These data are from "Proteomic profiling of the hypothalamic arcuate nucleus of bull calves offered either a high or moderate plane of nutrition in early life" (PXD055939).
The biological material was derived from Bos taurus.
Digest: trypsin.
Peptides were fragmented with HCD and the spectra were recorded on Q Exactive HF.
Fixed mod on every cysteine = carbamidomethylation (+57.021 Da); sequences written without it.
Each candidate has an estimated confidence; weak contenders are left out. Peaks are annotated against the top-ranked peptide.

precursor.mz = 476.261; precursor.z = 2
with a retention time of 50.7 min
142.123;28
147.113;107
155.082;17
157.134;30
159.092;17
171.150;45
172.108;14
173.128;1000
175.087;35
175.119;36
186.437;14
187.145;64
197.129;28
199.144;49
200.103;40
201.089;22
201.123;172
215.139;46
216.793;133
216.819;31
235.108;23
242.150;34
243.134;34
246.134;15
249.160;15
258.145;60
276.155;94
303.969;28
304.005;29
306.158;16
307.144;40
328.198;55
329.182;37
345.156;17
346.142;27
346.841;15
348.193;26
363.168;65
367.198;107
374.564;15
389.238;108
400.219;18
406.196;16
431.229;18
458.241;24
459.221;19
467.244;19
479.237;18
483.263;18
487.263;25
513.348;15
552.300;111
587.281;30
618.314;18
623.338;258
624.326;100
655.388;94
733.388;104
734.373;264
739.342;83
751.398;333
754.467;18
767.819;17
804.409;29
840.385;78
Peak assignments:
- y1, 147.11
- y2, 276.16
- y3, 389.24
- y4, 552.30
- y5, 623.34
- y6, 751.40
- b2, 201.12
- b3, 329.18
- b4, 400.22
- y2-H2O, 258.15
- y6-H2O, 733.39
- y6-NH3, 734.37
- y6-H2O 2+, 367.20
- a2, 173.13
- int QA-CO, 172.11
- int QA, 200.10
- int LE-CO, 215.14
- int AY, 235.11
- int LQ, 242.15
- int LE, 243.13
- int AYL, 348.19
- int QAY, 363.17
- int YLE, 406.20
Match: SLQAYLEK
Confidence: confident
Mods: none
Elemental formula: C43H70N10O14
Explained intensity: 68%
Cleavages seen: 6 of 7
From protein: Enoyl-CoA delta isomerase 1, mitochondrial (DCI, Q2NL38)
Taxon: Bos taurus
Precursor neutral mass: 950.507 Da
Order taken from the database: S1-L2